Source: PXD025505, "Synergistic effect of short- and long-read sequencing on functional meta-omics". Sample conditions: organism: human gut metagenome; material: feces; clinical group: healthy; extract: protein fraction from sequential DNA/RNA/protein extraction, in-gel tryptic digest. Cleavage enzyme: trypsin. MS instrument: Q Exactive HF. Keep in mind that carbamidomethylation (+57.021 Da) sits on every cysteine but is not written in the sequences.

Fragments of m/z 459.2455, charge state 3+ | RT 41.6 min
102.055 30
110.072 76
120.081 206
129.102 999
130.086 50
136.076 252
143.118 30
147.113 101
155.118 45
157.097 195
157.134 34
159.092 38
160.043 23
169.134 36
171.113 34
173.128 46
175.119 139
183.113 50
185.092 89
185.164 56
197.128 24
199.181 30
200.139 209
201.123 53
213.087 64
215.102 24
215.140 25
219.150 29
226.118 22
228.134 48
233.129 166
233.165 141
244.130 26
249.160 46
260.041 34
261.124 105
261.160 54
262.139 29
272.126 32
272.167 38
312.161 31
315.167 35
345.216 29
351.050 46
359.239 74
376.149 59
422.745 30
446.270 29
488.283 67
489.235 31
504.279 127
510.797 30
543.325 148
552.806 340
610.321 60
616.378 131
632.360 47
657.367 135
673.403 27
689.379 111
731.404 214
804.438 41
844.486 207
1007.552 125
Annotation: 175.119 -> y1, 359.239 -> y3, 488.283 -> y4, 616.378 -> y5, 731.404 -> y6, 844.486 -> y7, 422.745 -> y7 2+, 1007.552 -> y8, 504.279 -> y8 2+, 552.806 -> y9 2+, 610.321 -> y10 2+, 157.097 -> b2, 272.126 -> b3, 129.102 -> a2, 244.130 -> a3, 185.092 -> int. DP-CO, 213.087 -> int. DP, 215.102 -> int. VD, 233.129 -> int. PY-CO, 261.124 -> int. PY, 376.149 -> int. DPY, 489.235 -> int. DPYL, 102.055 -> E immonium, 136.076 -> Y immonium
Shortlist: {"GVDPYLDKEALR": 0.50, "GVDPYLDKEAIR": 0.50}
Observed mass: 1374.715 Da